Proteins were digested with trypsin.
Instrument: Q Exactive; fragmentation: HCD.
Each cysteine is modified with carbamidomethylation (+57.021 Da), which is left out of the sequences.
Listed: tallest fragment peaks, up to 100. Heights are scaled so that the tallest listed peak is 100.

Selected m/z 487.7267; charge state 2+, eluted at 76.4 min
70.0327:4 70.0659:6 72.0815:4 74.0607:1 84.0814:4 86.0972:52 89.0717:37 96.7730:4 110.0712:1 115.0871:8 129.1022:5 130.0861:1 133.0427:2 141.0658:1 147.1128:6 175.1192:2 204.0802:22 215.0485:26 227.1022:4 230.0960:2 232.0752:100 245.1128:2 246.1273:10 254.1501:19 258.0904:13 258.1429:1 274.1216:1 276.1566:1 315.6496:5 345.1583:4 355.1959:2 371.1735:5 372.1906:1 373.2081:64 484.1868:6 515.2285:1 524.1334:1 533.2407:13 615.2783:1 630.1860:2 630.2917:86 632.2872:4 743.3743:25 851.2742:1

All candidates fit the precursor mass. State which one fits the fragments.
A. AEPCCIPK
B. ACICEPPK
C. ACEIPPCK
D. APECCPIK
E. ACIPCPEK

The answer is E, ACIPCPEK. How many b and y ions does each candidate match? 1 for A, 7 for B, 4 for C, 1 for D and 10 for E.

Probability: 99%
Peaks accounted for:
| m/z | ion |
|---|---|
| 232.0752 | b2 |
| 630.2917 | y5 |
| 373.2081 | y3 |
| 86.0972 | imm L/I |
| 743.3743 | y6 |
| 204.0802 | a2 |
| 533.2407 | y4 |
| 258.0904 | int(PC) |
| 246.1273 | int(CI-CO) |
| 70.0659 | imm P |
| 484.1868 | int(PCPE) |
| 147.1128 | y1 |
| 129.1022 | y1-H2O |
| 315.6496 | y5^2 |
| 371.1735 | int(CIP) |
| 227.1022 | int(PE) |
| 345.1583 | b3 |
| 84.0814 | imm K-NH3 |
| 230.0960 | int(PC-CO) |
| 355.1959 | y3-H2O |
| 133.0427 | imm C(cam) |
| 130.0861 | y1-NH3 |
| 515.2285 | y4-H2O |
| 274.1216 | int(CI) |
| 258.1429 | y2-H2O |
| 276.1566 | y2 |
| 372.1906 | y6^2 |